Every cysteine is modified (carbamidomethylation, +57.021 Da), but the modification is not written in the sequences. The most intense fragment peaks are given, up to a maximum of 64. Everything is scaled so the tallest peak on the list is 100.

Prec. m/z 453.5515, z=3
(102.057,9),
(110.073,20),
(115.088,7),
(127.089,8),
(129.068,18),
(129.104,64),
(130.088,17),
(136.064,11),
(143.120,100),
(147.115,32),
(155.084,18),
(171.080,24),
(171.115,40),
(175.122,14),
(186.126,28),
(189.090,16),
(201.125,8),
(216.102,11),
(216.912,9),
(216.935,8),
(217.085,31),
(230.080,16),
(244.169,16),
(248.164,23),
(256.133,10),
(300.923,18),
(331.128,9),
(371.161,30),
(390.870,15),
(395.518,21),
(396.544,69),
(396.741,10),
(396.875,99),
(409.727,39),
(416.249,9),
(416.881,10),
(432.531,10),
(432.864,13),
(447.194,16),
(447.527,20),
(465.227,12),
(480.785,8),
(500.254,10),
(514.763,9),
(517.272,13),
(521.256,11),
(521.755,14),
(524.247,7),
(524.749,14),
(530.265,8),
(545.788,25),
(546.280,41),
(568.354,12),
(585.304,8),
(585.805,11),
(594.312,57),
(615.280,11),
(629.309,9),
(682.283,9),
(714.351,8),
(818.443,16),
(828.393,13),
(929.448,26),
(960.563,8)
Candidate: TDNVTNVDHDTK 0.99
PTMs: none | Calculated monoisotopic mass: 1357.6110 Da | Precursor mass error: +15.9 ppm | Backbone bonds with an ion: 9 of 11 | Measured neutral mass: 1357.633 Da | Termini: one end was not made by the enzyme
Peak assignments: y1 = 147.115 | y2 = 248.164 | y4 = 500.254 | y5 = 615.280 | y6 = 714.351 | y7 = 828.393 | y8 = 929.448 | y8^2 = 465.227 | y9^2 = 514.763 | b2 = 217.085 | b3 = 331.128 | y1-18 = 129.104 | y1-17 = 130.088 | a2 = 189.090 | H immonium = 110.073

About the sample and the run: Conditions of this sample: material: bacterial cells; medium: meat simulation medium; time: exponential growth phase. Digestion enzyme: trypsin. The peptide ions were fragmented by HCD; the mass spectrometer was Q Exactive HF-X.